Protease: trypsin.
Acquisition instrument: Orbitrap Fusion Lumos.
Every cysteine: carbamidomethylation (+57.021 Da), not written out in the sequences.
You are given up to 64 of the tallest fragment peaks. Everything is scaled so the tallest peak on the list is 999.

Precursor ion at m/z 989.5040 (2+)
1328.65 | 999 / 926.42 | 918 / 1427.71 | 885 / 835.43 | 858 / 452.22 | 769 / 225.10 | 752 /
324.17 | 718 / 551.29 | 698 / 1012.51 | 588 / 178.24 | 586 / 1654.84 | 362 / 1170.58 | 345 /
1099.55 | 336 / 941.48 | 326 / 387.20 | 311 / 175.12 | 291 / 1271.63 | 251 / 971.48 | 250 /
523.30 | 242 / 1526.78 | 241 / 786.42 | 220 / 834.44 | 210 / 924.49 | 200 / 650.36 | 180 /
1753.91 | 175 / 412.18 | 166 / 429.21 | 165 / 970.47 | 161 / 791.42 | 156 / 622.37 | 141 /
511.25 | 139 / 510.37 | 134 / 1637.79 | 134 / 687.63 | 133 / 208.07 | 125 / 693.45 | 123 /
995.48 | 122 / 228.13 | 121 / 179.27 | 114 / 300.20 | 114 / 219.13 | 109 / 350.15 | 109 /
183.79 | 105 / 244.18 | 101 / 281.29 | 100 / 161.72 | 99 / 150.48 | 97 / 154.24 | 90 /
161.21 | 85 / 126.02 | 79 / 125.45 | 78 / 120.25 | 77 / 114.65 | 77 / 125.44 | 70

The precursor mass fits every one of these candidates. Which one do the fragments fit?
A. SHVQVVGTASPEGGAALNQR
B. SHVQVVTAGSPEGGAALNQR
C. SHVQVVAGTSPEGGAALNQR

A (SHVQVVGTASPEGGAALNQR). b and y ions matched to peaks: 16 for A, 14 for B and 14 for C.

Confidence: 0.99
Peak labels:
175.12: y1
225.10: b2
228.13: internal VQ
324.17: b3
412.18: internal PEGGA
452.22: b4
523.30: a5
551.29: b5
622.37: a6
650.36: b6
786.42: y8
1012.51: y10
1099.55: y11
1170.58: y12
1271.63: y13
1328.65: y14
1427.71: y15
1526.78: y16
1654.84: y17
1753.91: y18